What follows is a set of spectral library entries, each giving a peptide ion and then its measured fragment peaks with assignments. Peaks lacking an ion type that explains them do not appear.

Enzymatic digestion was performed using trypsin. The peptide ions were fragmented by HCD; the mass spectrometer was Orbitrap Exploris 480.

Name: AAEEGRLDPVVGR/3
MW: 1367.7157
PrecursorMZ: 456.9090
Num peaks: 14
102.055 15 Imm-E
115.086 76 a2
143.081 46 b2
175.119 10 y1
264.167 12 y5++
331.208 24 y3
430.278 8 y4
484.785 26 y9++
527.329 75 y5
549.308 44 y10++
604.823 15 y11-H2O++
613.826 100 y11++
649.346 37 y12++
842.407 10 b8
ID confidence: good

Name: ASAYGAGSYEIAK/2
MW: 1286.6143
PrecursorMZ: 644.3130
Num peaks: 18
129.102 24 y1-H2O
131.081 12 a2
136.075 80 Imm-Y
141.065 10 b2-H2O
147.112 12 y1
159.076 16 b2
212.103 65 b3-H2O
218.150 13 y2
221.092 10 YG internal
230.113 15 b3
292.129 9 AYG internal
331.234 8 y3
623.339 10 y5
767.392 43 y7
838.429 26 y8
895.450 100 y9
1058.514 32 y10
1129.548 9 y11
ID confidence: firm